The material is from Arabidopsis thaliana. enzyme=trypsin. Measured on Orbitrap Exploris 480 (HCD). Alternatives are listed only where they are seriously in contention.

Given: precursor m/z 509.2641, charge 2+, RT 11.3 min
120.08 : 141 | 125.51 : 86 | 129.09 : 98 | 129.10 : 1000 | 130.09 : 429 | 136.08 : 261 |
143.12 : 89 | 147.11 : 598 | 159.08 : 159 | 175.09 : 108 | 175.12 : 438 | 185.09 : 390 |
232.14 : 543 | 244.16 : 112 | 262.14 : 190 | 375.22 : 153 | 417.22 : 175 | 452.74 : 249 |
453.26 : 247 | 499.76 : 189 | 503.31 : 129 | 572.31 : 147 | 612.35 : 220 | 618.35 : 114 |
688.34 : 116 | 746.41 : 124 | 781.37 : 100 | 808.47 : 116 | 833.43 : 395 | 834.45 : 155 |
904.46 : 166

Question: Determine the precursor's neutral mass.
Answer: The expression (m/z − 1.00728) × 2 evaluates to 1016.514 Da.

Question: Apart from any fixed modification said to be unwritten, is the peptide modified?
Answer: Yes: acetylation on the N-terminus.

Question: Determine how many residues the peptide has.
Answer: The peptide is 9 residues long.

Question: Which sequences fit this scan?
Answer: [Acetyl]-AASQDKLDK, firm

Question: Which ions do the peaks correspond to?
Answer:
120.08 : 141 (?) | 125.51 : 86 (?) | 129.09 : 98 (?) | 129.10 : 1000 (y1-H2O) | 130.09 : 429 (y1-NH3) | 136.08 : 261 (?) |
143.12 : 89 (?) | 147.11 : 598 (y1) | 159.08 : 159 (int AS) | 175.09 : 108 (?) | 175.12 : 438 (?) | 185.09 : 390 (b2) |
232.14 : 543 (?) | 244.16 : 112 (?) | 262.14 : 190 (y2) | 375.22 : 153 (y3) | 417.22 : 175 (y7(2+)) | 452.74 : 249 (y8(2+)) |
453.26 : 247 (?) | 499.76 : 189 (?) | 503.31 : 129 (?) | 572.31 : 147 (?) | 612.35 : 220 (?) | 618.35 : 114 (y5) |
688.34 : 116 (?) | 746.41 : 124 (y6) | 781.37 : 100 (?) | 808.47 : 116 (?) | 833.43 : 395 (y7) | 834.45 : 155 (?) |
904.46 : 166 (?)

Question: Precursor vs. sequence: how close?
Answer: Error in ppm: -0.2 (calculated m/z 509.2642).

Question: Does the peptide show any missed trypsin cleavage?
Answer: 1, on the C-terminal side of K6.

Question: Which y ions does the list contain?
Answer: y1, y2, y3, y5, y6, y7 and y8.